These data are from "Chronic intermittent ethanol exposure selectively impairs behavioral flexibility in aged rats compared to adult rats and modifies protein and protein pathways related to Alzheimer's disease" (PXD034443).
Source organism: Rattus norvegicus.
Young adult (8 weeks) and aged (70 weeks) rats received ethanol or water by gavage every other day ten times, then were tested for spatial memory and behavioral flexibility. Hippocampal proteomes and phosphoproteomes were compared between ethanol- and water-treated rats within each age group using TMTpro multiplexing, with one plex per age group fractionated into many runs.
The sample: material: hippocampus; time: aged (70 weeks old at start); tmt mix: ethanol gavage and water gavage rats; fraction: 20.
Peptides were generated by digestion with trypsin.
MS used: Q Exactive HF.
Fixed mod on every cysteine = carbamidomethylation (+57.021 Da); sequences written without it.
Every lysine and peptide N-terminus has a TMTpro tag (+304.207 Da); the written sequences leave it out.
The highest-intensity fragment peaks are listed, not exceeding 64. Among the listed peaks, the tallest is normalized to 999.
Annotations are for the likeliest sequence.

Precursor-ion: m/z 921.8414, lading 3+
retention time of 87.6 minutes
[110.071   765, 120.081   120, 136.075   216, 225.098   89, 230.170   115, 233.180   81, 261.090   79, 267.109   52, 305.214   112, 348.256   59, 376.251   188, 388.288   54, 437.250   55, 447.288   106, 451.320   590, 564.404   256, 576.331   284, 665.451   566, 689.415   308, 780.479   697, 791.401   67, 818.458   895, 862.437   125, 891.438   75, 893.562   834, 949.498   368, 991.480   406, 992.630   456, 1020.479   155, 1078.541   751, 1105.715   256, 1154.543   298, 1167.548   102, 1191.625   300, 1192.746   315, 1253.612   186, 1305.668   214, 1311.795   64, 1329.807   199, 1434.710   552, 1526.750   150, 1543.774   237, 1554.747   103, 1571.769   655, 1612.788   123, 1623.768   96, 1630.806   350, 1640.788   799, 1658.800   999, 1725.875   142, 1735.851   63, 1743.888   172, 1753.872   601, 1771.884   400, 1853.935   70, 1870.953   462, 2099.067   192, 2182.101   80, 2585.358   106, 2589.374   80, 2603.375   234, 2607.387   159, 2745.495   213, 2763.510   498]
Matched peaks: 451.32: y1, 564.40: y2, 665.45: y3, 780.48: y4, 893.56: y5, 992.63: y6, 1105.72: y7, 1192.75: y8, 1329.81: y9, 376.25: b1, 447.29: b2, 576.33: b3, 689.42: b4, 818.46: b5, 949.50: b6, 1078.54: b7, 1191.63: b8, 1305.67: b9, 1434.71: b10, 1571.77: b11, 1658.80: b12, 1771.88: b13, 1870.95: b14, 2099.07: b16, 1311.80: y9-H2O, 1554.75: b11-NH3, 1640.79: b12-H2O, 1753.87: b13-H2O, 1853.94: b14-NH3, 2182.10: b17-H2O, 348.26: a1, 1543.77: a11, 1630.81: a12, 1743.89: a13, 2763.51: prec, 225.10: int(HS), 261.09: int(EM), 267.11: int(EH), 437.25: int(HSLV), 110.07: immonium H, 305.21: tag ion
Rank 1: AAELEMELNEHSLVIDTLK
How sure: very high
PTMs: only the fixed ones | Molecular formula: C109[13C]14H205N25[15N]4O39S | Precursor mass error: +0.1 ppm | Explained intensity: 82% | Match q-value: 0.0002 | From protein: Prefoldin subunit 2 (Pfdn2, B0BN18) | Species: Rattus norvegicus | Measured neutral mass: 2762.502 Da